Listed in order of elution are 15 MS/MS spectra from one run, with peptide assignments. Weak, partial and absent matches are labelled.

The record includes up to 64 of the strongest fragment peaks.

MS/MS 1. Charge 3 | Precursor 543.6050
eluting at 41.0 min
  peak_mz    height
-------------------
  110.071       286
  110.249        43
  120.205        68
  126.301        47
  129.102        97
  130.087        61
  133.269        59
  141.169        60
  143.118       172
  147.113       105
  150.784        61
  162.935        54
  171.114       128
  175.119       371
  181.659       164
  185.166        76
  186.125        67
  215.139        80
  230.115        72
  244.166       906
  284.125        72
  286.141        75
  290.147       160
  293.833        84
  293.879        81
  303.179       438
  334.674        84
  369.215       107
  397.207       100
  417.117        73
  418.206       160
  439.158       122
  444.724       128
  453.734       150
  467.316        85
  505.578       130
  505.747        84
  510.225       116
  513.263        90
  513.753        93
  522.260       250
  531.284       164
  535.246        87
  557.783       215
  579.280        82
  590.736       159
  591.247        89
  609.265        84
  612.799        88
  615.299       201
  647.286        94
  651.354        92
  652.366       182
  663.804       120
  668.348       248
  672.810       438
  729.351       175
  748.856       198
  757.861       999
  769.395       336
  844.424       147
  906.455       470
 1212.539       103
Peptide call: IGIDDAHHTHLDAGR with an M+1 precursor (prob. 0.99)
Elemental formula: C68H106N24O23
Calculated monoisotopic mass: 1626.7863 Da
Share of listed intensity explained: 61%
Protein's organism: Mycobacterium tuberculosis
Neutral mass: 1627.793 Da (M+1 peak)
Stretches of unproven order: A13-G14
Assignments: 175.12 -> y1, 303.18 -> y3, 418.21 -> y4, 531.28 -> y5, 668.35 -> y6, 334.67 -> y6^2, 769.40 -> y7, 906.46 -> y8, 453.73 -> y8^2, 522.26 -> y9^2, 557.78 -> y10^2, 615.30 -> y11^2, 672.81 -> y12^2, 729.35 -> y13^2, 757.86 -> y14^2, 505.58 -> y14^3, 171.11 -> b2, 444.72 -> y8-H2O^2, 513.26 -> y9-H2O^2, 513.75 -> y9-NH3^2, 1212.54 -> y11-NH3, 663.80 -> y12-H2O^2, 748.86 -> y14-H2O^2, 143.12 -> a2, 286.14 -> int GID, 439.16 -> int DDAH, 110.07 -> imm(H)

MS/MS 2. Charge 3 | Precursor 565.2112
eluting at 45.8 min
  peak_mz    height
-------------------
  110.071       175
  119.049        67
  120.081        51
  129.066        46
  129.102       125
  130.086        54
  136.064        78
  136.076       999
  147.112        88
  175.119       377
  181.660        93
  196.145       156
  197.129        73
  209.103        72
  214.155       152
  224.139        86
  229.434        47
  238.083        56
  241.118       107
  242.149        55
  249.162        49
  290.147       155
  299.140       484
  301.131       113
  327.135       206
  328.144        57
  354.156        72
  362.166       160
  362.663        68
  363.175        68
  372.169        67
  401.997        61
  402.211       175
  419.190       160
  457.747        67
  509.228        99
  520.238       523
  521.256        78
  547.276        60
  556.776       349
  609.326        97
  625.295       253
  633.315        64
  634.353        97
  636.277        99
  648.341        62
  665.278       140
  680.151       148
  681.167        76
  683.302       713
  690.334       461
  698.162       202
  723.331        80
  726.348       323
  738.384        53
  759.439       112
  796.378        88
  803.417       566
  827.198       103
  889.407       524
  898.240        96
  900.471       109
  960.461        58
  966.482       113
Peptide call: GSQQEDEALYTEDR + an iron(III) ion in place of three protons (+52.911 Da) (site open) (prob. 0.90)
Protein's organism: Mycobacterium tuberculosis
Neutral mass: 1692.612 Da
Assignments: 175.12 -> y1, 290.15 -> y2, 419.19 -> y3, 520.24 -> y4, 683.30 -> y5, 796.38 -> y6, 698.16 -> b6, 827.20 -> b7, 898.24 -> b8, 680.15 -> b6-H2O, 136.08 -> imm(Y)

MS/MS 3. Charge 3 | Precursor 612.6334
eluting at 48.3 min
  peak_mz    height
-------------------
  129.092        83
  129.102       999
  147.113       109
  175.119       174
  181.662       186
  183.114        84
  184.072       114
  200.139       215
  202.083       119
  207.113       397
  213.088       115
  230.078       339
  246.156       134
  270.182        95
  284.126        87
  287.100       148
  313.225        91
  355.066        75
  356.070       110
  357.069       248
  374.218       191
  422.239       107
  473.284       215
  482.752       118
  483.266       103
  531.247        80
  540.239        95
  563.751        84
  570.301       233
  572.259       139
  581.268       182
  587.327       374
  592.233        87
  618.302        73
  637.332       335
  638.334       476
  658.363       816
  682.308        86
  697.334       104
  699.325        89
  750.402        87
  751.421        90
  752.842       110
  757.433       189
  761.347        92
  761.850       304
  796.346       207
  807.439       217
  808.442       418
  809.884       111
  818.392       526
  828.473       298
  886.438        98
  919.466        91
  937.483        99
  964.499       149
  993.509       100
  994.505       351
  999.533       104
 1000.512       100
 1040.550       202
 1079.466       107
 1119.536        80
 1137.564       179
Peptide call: AKIESENPDAVANVQAR with an aluminium ion in place of three protons (+23.958 Da); the site is not settled (prob. 0.90)
Protein's organism: Mycobacterium tuberculosis
Neutral mass: 1834.878 Da
Assignments: 175.12 -> y1, 246.16 -> y2, 374.22 -> y3, 473.28 -> y4, 587.33 -> y5, 658.36 -> y6, 757.43 -> y7, 828.47 -> y8, 1040.55 -> y10, 200.14 -> b2, 313.23 -> b3, 682.31 -> b6, 796.35 -> b7, 1079.47 -> b10, 540.24 -> b10^2, 570.30 -> y5-NH3, 1137.56 -> y11-NH3, 809.88 -> y15-H2O^2, 183.11 -> b2-NH3, 284.13 -> int PDA

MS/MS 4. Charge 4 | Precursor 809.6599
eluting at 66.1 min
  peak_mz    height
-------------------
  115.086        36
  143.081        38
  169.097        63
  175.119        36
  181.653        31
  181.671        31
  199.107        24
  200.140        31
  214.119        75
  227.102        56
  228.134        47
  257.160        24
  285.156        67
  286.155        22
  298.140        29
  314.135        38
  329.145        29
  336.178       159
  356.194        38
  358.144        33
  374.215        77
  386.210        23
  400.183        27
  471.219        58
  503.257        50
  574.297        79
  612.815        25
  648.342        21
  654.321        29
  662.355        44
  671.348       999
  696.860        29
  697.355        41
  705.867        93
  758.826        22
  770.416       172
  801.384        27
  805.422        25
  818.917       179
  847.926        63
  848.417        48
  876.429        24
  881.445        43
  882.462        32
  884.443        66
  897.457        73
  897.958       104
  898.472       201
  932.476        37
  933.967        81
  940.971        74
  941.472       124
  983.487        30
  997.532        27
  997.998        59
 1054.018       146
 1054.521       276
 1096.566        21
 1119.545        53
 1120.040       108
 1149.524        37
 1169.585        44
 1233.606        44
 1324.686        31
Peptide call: AAAAADPGPPTRPAHNAAGVSPEMVQVPAEAQR with an M+1 precursor (prob. 0.99)
Elemental formula: C137H220N44O45S
Calculated monoisotopic mass: 3233.6000 Da
Share of listed intensity explained: 76%
Protein's organism: Mycobacterium tuberculosis
Neutral mass: 3234.610 Da (M+1 peak)
Stretches of unproven order: P7-G19, P22-E23, A31-Q32
Assignments: 175.12 -> y1, 374.22 -> y3, 503.26 -> y4, 574.30 -> y5, 671.35 -> y6, 336.18 -> y6^2, 770.42 -> y7, 898.47 -> y8, 143.08 -> b2, 214.12 -> b3, 285.16 -> b4, 356.19 -> b5, 471.22 -> b6, 847.93 -> b19^2, 897.46 -> b20^2, 940.97 -> b21^2, 1054.02 -> b23^2, 1119.55 -> b24^2, 286.16 -> y2-NH3, 654.32 -> y6-NH3, 881.45 -> y8-NH3, 801.38 -> b10-H2O, 115.09 -> a2, 257.16 -> a4, 169.10 -> int PA, 199.11 -> int PT, 200.14 -> int VQ-CO, 227.10 -> int PE, 228.13 -> int VQ, 298.14 -> int PAE, 314.14 -> int SPE, 329.15 -> int EAQ, 358.14 -> int PEM, 400.18 -> int AEAQ, 897.96 -> b20^2 isotope, 941.47 -> b21^2 isotope, 1054.52 -> b23^2 isotope, 1120.04 -> b24^2 isotope

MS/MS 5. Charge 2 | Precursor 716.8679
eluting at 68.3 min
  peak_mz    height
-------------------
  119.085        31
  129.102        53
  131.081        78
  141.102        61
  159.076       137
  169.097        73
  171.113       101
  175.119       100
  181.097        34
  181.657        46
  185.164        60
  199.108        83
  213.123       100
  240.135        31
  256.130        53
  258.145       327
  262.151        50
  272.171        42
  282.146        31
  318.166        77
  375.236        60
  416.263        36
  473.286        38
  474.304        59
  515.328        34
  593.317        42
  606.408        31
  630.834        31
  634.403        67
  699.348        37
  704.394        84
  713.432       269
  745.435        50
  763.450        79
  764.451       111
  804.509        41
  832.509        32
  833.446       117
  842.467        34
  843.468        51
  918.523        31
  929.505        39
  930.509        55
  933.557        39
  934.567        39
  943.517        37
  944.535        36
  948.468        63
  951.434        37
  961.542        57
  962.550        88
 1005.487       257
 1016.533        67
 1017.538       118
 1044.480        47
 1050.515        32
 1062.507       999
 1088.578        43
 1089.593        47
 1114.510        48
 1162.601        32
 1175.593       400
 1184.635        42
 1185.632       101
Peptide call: SAVLGGDETEVLSR (prob. 0.99)
Elemental formula: C59H101N17O24
Calculated monoisotopic mass: 1431.7205 Da
Share of listed intensity explained: 51%
Protein's organism: Mycobacterium tuberculosis
Neutral mass: 1431.721 Da
Cleavage: one end was not made by the enzyme
Stretches of unproven order: S1-A2, T9-E10
Assignments: 175.12 -> y1, 262.15 -> y2, 375.24 -> y3, 474.30 -> y4, 704.39 -> y6, 833.45 -> y7, 948.47 -> y8, 1005.49 -> y9, 1062.51 -> y10, 1175.59 -> y11, 159.08 -> b2, 258.15 -> b3, 240.14 -> b3-H2O, 131.08 -> a2, 171.11 -> int AV

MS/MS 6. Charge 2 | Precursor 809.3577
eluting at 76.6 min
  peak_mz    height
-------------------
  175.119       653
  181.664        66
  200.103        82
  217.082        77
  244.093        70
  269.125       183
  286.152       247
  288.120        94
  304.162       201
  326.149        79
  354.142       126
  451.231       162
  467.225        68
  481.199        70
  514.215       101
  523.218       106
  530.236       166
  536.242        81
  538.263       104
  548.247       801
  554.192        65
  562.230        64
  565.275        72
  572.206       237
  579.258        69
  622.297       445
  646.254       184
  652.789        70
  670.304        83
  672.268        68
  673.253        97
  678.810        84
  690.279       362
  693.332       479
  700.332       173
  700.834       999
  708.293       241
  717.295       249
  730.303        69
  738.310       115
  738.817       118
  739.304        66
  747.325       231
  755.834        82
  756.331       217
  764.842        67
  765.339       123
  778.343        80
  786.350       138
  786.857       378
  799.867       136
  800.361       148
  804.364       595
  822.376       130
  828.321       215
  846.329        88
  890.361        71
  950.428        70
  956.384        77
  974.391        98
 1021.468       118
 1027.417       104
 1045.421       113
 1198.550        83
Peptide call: TDAATLAQEAGNFER plus an aluminium ion in place of three protons (+23.958 Da), site not determined (prob. 0.90)
Protein's organism: Mycobacterium tuberculosis
Neutral mass: 1616.701 Da
Assignments: 175.12 -> y1, 304.16 -> y2, 451.23 -> y3, 565.28 -> y4, 622.30 -> y5, 693.33 -> y6, 846.33 -> y7, 974.39 -> y8, 1045.42 -> y9, 523.22 -> y9^2, 217.08 -> b2, 288.12 -> b3, 286.15 -> y2-H2O, 548.25 -> y4-NH3, 828.32 -> y7-H2O, 956.38 -> y8-H2O, 1027.42 -> y9-H2O, 514.22 -> y9-H2O^2, 800.36 -> parent-H2O^2

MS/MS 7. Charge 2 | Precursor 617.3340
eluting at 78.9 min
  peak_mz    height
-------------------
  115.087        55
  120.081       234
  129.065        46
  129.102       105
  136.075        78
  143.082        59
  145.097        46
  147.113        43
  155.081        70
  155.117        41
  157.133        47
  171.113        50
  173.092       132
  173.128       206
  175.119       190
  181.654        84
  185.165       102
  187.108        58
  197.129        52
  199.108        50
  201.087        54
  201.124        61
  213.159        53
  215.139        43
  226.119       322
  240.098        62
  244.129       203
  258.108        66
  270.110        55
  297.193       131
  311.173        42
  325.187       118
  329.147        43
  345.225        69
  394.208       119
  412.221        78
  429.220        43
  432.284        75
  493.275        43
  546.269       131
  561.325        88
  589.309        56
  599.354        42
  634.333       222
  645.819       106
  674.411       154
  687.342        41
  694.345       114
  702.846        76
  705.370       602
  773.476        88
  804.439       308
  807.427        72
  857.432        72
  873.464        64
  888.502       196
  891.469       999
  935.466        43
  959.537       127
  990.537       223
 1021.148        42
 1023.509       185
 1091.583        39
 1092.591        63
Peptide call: AATVSVAAW[Dioxidation]GIR (prob. 0.90)
Elemental formula: C54H88N16O17
Calculated monoisotopic mass: 1232.6513 Da
Share of listed intensity explained: 58%
Protein's organism: Mycobacterium tuberculosis
Neutral mass: 1232.653 Da
Stretches of unproven order: A8-W9, G10-I11
Assignments: 175.12 -> y1, 345.23 -> y3, 634.33 -> y5, 705.37 -> y6, 804.44 -> y7, 891.47 -> y8, 990.54 -> y9, 1091.58 -> y10, 143.08 -> b2, 244.13 -> b3, 546.27 -> y4-NH3, 394.21 -> y7-NH3^2, 873.46 -> y8-H2O, 226.12 -> b3-H2O, 325.19 -> b4-H2O, 412.22 -> b5-H2O, 115.09 -> a2, 145.10 -> int AT-CO, 155.08 -> int AT-H2O, 171.11 -> int VA, 173.09 -> int AT, 173.13 -> int TV-CO, 187.11 -> int VS, 201.12 -> int TV

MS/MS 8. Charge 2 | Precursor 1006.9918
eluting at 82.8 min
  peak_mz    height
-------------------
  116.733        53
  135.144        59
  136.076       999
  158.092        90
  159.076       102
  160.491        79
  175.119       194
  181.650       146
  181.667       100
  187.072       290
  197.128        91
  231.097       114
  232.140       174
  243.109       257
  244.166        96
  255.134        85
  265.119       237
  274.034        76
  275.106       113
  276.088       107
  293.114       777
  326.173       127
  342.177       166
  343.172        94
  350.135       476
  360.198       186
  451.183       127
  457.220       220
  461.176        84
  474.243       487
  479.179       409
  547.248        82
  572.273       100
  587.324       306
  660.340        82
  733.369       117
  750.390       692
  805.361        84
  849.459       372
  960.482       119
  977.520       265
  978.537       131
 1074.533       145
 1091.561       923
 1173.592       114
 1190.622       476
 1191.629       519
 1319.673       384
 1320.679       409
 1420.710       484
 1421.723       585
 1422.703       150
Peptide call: GEYEITEVNQVYLNQGR with an M+1 precursor (prob. 0.99)
Elemental formula: C87H134N24O31
Calculated monoisotopic mass: 2010.9647 Da
Share of listed intensity explained: 87%
Protein's organism: Mycobacterium tuberculosis
Neutral mass: 2011.969 Da (M+1 peak)
Stretches of unproven order: G1-E2
Assignments: 175.12 -> y1, 232.14 -> y2, 360.20 -> y3, 474.24 -> y4, 587.32 -> y5, 750.39 -> y6, 849.46 -> y7, 977.52 -> y8, 1091.56 -> y9, 1190.62 -> y10, 1319.67 -> y11, 660.34 -> y11^2, 1420.71 -> y12, 187.07 -> b2, 350.14 -> b3, 479.18 -> b4, 158.09 -> y1-NH3, 343.17 -> y3-NH3, 457.22 -> y4-NH3, 733.37 -> y6-NH3, 960.48 -> y8-NH3, 1074.53 -> y9-NH3, 1173.59 -> y10-NH3, 159.08 -> a2, 451.18 -> a4, 231.10 -> int TE, 243.11 -> int NQ, 265.12 -> int EY-CO, 293.11 -> int EY, 342.18 -> int VNQ, 136.08 -> imm(Y), 1191.63 -> y10 isotope, 1320.68 -> y11 isotope, 1421.72 -> y12 isotope

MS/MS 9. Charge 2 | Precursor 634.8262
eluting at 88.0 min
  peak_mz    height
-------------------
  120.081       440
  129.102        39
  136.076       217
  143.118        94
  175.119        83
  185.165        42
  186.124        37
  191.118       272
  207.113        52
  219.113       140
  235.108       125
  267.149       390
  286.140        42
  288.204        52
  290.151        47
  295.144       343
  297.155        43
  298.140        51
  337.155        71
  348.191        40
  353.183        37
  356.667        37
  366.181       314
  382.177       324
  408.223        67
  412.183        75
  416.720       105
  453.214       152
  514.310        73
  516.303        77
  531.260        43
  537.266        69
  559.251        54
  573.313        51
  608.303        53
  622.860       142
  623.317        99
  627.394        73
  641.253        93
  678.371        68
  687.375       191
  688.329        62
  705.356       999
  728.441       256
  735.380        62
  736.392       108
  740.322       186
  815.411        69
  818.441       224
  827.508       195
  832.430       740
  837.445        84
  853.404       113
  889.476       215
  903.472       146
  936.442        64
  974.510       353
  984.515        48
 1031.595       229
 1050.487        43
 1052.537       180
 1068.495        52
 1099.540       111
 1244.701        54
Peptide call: FFAAPGSW[Oxidation]TLR (prob. 0.70)
Neutral mass: 1267.638 Da
Assignments: 175.12 -> y1, 288.20 -> y2, 735.38 -> y6, 832.43 -> y7, 416.72 -> y7^2, 903.47 -> y8, 974.51 -> y9, 295.14 -> b2, 366.18 -> b3, 573.31 -> y4-H2O, 815.41 -> y7-NH3, 267.15 -> a2, 290.15 -> int FAA, 297.16 -> int AAPG, 120.08 -> imm(F)

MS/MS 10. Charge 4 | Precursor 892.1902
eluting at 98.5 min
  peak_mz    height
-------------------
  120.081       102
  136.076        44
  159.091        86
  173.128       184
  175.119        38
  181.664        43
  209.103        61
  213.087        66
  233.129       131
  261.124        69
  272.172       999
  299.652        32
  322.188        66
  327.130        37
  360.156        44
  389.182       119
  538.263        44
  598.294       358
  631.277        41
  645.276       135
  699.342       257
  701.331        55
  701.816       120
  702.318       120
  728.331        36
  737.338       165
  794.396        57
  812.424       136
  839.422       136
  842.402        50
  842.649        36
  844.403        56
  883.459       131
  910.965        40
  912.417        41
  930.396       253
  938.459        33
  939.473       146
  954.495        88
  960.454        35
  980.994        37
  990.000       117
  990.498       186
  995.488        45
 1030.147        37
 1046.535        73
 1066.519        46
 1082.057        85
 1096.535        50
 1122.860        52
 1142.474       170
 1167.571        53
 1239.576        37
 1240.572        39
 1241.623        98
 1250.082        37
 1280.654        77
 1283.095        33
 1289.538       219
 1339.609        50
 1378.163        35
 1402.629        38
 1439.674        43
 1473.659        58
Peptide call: AHISEYGGDPDFIAITGGSAGGHLSSLAALTPNDPR with an M+1 precursor (prob. 0.99)
Elemental formula: C155H238N44O53
Calculated monoisotopic mass: 3563.7281 Da
Share of listed intensity explained: 73%
Protein's organism: Mycobacterium tuberculosis
Neutral mass: 3564.732 Da (M+1 peak)
Stretches of unproven order: A1-H2, S4-E5, G7-D9, P10-D11, G18-L27, P32-D34
Assignments: 175.12 -> y1, 272.17 -> y2, 598.29 -> y5, 299.65 -> y5^2, 699.34 -> y6, 812.42 -> y7, 883.46 -> y8, 954.50 -> y9, 910.97 -> y19^2, 939.47 -> y20^2, 990.00 -> y21^2, 1046.54 -> y22^2, 1082.06 -> y23^2, 209.10 -> b2, 322.19 -> b3, 538.26 -> b5, 701.33 -> b6, 930.40 -> b9, 1142.47 -> b11, 1289.54 -> b12, 645.28 -> b12^2, 1402.63 -> b13, 701.82 -> b13^2, 1473.66 -> b14, 737.34 -> b14^2, 844.40 -> b16^2, 980.99 -> y21-H2O^2, 728.33 -> b14-H2O^2, 1240.57 -> b26-H2O^2, 213.09 -> int DP, 327.13 -> int PND, 360.16 -> int PDF, 120.08 -> imm(F), 136.08 -> imm(Y), 702.32 -> b13^2 isotope, 990.50 -> y21^2 isotope

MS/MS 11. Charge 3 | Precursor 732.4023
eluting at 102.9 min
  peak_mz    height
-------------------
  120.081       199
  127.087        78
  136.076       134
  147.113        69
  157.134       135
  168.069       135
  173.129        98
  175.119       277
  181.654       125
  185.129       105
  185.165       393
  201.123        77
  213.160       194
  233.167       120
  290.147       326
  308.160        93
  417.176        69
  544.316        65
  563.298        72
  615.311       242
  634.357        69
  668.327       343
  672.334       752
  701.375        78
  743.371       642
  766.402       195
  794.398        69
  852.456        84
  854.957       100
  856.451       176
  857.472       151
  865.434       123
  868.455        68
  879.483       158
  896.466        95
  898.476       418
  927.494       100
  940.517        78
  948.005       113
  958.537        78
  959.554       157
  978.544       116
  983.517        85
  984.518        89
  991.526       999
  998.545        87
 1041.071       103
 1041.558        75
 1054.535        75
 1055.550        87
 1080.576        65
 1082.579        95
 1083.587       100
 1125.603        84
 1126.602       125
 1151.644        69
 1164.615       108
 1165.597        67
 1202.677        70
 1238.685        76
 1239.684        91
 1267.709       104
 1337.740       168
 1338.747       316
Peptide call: LVSVSPLRDDIAAIAGPLDDR with an M+2 precursor (prob. 0.99)
Elemental formula: C95H161N27O32
Calculated monoisotopic mass: 2192.1801 Da
Share of listed intensity explained: 38%
Protein's organism: Mycobacterium tuberculosis
Neutral mass: 2194.185 Da (M+2 peak)
Stretches of unproven order: L1-V2, S3-D10, P17-D19
Assignments: 175.12 -> y1, 290.15 -> y2, 615.31 -> y5, 308.16 -> y5^2, 672.33 -> y6, 743.37 -> y7, 856.45 -> y8, 927.49 -> y9, 998.55 -> y10, 213.16 -> b2, 1082.58 -> b10, 1337.74 -> b13, 185.17 -> a2, 1083.59 -> b10 isotope, 1338.75 -> b13 isotope

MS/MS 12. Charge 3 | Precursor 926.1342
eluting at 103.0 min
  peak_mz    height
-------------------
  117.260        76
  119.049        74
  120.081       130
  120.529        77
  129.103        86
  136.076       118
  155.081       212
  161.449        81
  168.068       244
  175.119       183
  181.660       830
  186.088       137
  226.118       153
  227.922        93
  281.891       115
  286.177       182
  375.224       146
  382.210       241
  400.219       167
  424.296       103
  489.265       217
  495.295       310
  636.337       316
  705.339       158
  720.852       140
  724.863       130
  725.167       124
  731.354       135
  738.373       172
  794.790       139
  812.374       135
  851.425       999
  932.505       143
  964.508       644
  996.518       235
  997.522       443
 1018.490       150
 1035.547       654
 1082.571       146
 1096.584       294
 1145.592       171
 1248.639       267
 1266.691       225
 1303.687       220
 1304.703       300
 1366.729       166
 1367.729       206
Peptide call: GAGLTIYEGYGLSGTSGGVAISQFNDLK with an M+1 precursor (prob. 0.90)
Elemental formula: C123H191N31O42
Calculated monoisotopic mass: 2774.3763 Da
Share of listed intensity explained: 41%
Protein's organism: Mycobacterium tuberculosis
Neutral mass: 2775.381 Da (M+1 peak)
Stretches of unproven order: G1-G3, L4-T5, I6-V19, S22-Q23, D26-K28
Assignments: 375.22 -> y3, 489.27 -> y4, 636.34 -> y5, 851.43 -> y7, 964.51 -> y8, 1035.55 -> y9, 186.09 -> b3, 400.22 -> b5, 129.10 -> y1-H2O, 738.37 -> y15-H2O^2, 382.21 -> b5-H2O, 495.30 -> b6-H2O, 120.08 -> imm(F), 136.08 -> imm(Y)

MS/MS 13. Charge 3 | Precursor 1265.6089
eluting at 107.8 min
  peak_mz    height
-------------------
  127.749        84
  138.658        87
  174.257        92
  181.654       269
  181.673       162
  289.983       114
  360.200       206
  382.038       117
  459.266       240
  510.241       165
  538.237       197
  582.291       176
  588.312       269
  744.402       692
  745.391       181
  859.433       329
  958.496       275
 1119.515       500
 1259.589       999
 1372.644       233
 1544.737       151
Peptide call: AM[Oxidation]GVYPGLDGAAPVIGGEC[Carbamidomethyl]VGYVTAIGDEVDGVEVGQR with an M+1 precursor (prob. 0.90)
Elemental formula: C163H257N43O57S2
Calculated monoisotopic mass: 3792.7975 Da
Share of listed intensity explained: 70%
Protein's organism: Mycobacterium tuberculosis
Neutral mass: 3793.805 Da (M+1 peak)
Stretches of unproven order: A1-Y5, P6-A12, P13-I26, G27-E29, G32-V33, G36-R38
Assignments: 360.20 -> y3, 459.27 -> y4, 588.31 -> y5, 744.40 -> y7, 859.43 -> y8, 958.50 -> y9, 1259.59 -> y12, 538.24 -> b5, 1119.52 -> b12, 510.24 -> a5

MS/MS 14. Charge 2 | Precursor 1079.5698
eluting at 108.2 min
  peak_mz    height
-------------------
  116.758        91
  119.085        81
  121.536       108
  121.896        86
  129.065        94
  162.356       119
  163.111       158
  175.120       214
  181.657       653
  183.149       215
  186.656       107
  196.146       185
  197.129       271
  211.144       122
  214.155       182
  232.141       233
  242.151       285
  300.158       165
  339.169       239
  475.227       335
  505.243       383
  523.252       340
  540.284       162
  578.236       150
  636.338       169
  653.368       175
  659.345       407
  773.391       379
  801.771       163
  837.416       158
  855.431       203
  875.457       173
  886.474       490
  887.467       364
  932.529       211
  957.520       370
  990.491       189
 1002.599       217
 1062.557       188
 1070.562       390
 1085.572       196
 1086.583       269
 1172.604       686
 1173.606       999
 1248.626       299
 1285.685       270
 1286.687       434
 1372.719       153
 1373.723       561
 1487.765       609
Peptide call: QINTTLNSLSQALNALNEGR with an M+1 precursor (prob. 0.98)
Elemental formula: C89H153N29O33
Calculated monoisotopic mass: 2156.1186 Da
Share of listed intensity explained: 56%
Protein's organism: Mycobacterium tuberculosis
Neutral mass: 2157.125 Da (M+1 peak)
Stretches of unproven order: Q1-I2, N3-N7, A15-L16, N17-E18
Assignments: 175.12 -> y1, 232.14 -> y2, 475.23 -> y4, 659.35 -> y6, 773.39 -> y7, 886.47 -> y8, 957.52 -> y9, 1085.57 -> y10, 1172.60 -> y11, 1285.69 -> y12, 1372.72 -> y13, 242.15 -> b2, 339.17 -> b3-NH3, 540.28 -> b5-H2O, 653.37 -> b6-H2O, 855.43 -> b8-NH3, 214.16 -> a2, 1070.56 -> parent-NH3^2, 1086.58 -> y10 isotope, 1173.61 -> y11 isotope, 1286.69 -> y12 isotope, 1373.72 -> y13 isotope

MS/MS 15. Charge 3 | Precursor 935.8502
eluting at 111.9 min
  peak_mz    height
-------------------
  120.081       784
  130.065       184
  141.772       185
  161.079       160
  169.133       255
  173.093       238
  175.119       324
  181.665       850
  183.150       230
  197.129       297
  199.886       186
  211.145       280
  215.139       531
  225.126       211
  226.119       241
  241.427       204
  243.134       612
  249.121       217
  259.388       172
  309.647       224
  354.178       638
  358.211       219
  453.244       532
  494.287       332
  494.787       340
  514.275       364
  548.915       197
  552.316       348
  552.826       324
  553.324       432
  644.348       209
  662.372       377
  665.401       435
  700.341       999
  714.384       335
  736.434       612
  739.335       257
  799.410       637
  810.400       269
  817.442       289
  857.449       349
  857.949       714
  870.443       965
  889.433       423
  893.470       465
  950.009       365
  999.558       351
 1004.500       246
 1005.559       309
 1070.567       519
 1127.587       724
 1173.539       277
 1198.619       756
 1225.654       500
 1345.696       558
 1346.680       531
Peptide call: ELLPGAQVVIAPTAVFAGSLAVGETTHR with an M+1 precursor (prob. 0.90)
Elemental formula: C126H206N34O38
Calculated monoisotopic mass: 2803.5232 Da
Share of listed intensity explained: 50%
Protein's organism: Mycobacterium tuberculosis
Neutral mass: 2804.529 Da (M+1 peak)
Stretches of unproven order: E1-L2, L3-A11, P12-V15, S19-L20, G23-E24, T25-H27
Assignments: 175.12 -> y1, 514.28 -> y4, 700.34 -> y6, 799.41 -> y7, 870.44 -> y8, 1070.57 -> y10, 1127.59 -> y11, 1198.62 -> y12, 1345.70 -> y13, 857.45 -> y17^2, 243.13 -> b2, 225.13 -> b2-H2O, 215.14 -> a2, 226.12 -> int PGA, 354.18 -> int PGAQ, 453.24 -> int PGAQV, 552.32 -> int PGAQVV, 120.08 -> imm(F), 553.32 -> int PGAQVV isotope, 857.95 -> y17^2 isotope

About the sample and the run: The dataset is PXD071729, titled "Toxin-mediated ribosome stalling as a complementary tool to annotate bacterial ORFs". Source species: Mycobacterium tuberculosis H37Rv. The protease used was trypsin. Instrument used: Orbitrap Eclipse.